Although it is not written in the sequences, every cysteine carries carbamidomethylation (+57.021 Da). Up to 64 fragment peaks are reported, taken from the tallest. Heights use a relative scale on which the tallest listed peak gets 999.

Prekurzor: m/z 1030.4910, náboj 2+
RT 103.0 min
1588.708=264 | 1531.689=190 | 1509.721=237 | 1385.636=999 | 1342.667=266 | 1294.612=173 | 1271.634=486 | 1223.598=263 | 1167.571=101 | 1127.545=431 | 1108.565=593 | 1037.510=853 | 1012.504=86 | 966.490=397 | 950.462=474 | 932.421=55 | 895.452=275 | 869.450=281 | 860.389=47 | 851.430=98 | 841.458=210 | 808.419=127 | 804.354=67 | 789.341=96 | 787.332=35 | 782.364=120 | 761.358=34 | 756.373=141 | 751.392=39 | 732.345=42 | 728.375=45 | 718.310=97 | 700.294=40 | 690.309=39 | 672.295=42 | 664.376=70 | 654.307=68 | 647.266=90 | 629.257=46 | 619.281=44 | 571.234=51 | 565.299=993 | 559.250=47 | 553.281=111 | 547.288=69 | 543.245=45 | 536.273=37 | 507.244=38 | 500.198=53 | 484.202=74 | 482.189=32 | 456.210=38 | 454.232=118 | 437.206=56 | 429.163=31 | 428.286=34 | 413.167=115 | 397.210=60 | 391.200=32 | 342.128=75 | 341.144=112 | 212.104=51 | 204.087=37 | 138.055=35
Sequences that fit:
  FASPDEAAYAAASGSVPASYK (very high, 99%)
Molecular formula: C92H134N22O32
Calculated monoisotopic mass: 2058.9535 Da
Mass error: +6.8 ppm
Matched intensity: 47%
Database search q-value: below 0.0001
Protein's organism: Toxoplasma gondii
Observed mass: 2058.967 Da
Stretches of unproven order: F1-E6, P17-A18, S19-K21
Labelled peaks: 342.128 [int(PDE)] | 397.210 [y3] | 413.167 [int(PDEA)] | 429.163 [int(SPDE)] | 484.202 [int(PDEAA)] | 547.288 [y5-H2O] | 565.299 [y5] | 629.257 [b6-H2O] | 647.266 [b6] | 664.376 [y6] | 690.309 [a7] | 700.294 [b7-H2O] | 718.310 [b7] | 751.392 [y7] | 789.341 [b8] | 808.419 [y8] | 895.452 [y9] | 966.490 [y10] | 1037.510 [y11] | 1108.565 [y12] | 1271.634 [y13] | 1342.667 [y14]

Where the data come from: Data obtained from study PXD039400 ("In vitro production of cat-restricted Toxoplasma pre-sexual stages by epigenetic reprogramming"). Organisms in this study: Homo sapiens and Toxoplasma gondii RH. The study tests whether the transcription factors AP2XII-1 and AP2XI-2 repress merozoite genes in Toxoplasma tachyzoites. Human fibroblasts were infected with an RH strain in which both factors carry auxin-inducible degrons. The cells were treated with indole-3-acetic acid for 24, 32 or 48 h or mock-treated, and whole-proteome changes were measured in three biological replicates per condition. Recorded for this sample: strain: RH AP2XII-1 mAID / AP2XI-2 mAID; material: infected human foreskin fibroblast cells; genotype: AP2XII-1 and AP2XI-2 conditional double knockdown (auxin-inducible degron); treatment: indole-3-acetic acid (AP2 depletion); time: 48 h; medium: DMEM with 10% fetal bovine serum. Cleaved with trypsin. The experiment used Q Exactive HF as its mass spectrometer.